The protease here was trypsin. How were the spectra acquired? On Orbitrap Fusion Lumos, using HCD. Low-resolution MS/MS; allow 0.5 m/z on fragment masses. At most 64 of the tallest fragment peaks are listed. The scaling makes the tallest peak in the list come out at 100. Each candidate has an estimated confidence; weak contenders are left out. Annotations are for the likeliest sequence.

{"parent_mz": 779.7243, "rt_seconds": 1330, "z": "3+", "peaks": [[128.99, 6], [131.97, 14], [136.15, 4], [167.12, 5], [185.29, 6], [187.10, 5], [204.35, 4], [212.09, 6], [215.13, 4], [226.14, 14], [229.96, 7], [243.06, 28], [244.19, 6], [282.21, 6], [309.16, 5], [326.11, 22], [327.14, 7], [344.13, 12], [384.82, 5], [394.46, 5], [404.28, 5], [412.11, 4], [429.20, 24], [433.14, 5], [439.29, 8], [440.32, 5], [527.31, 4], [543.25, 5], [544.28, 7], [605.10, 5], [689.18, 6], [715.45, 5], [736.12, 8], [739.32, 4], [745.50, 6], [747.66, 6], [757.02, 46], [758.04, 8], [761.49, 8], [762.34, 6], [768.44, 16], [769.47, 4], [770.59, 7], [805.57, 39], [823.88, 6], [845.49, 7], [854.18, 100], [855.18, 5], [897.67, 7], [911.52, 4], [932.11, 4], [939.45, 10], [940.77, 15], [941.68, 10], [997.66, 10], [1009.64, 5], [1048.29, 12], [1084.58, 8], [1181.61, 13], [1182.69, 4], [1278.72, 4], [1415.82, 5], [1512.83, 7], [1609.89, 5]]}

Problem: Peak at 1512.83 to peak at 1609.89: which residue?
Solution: That is a gap of 97.06, so it matches proline (P) (residue mass 97.05).

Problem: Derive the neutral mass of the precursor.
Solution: 2336.151 Da, calculated as (m/z − 1.00728) × 3.

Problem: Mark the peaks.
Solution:
y4 429.20
y5 +N 543.25
y7 +PQ 768.44
y7²⁺ 384.82
y10 +LGA 1009.64
y12 +GD 1181.61
y14 +PH 1415.82
y15 +P 1512.83
y15²⁺ 757.02
y16 +P 1609.89
y16²⁺ 805.57
y17²⁺ +P 854.18
y18²⁺ +S 897.67
y19²⁺ +S 940.77
y20²⁺ +L 997.66
y21²⁺ +T 1048.29
b2 +NQ 243.06
b3 +T 344.13
b5 +LS 544.28
y4-NH3 412.11
y19-H2O²⁺ 932.11
b2-NH3 226.14
b3-H2O 326.11
b4-H2O 439.29
b5-NH3 527.31
y22-NH3³⁺ or y22-H2O³⁺ 736.12
y7+i 769.47
y12+i 1182.69

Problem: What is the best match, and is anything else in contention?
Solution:
1. NQTLSSPPPPHGDLGAPQNPNAK | 99%

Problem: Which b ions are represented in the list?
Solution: b2, b3 and b5.

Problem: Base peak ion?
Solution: m/z 854.18, ion y17²⁺, the last 17 residues (PPPPHGDLGAPQNPNAK), charge 2+.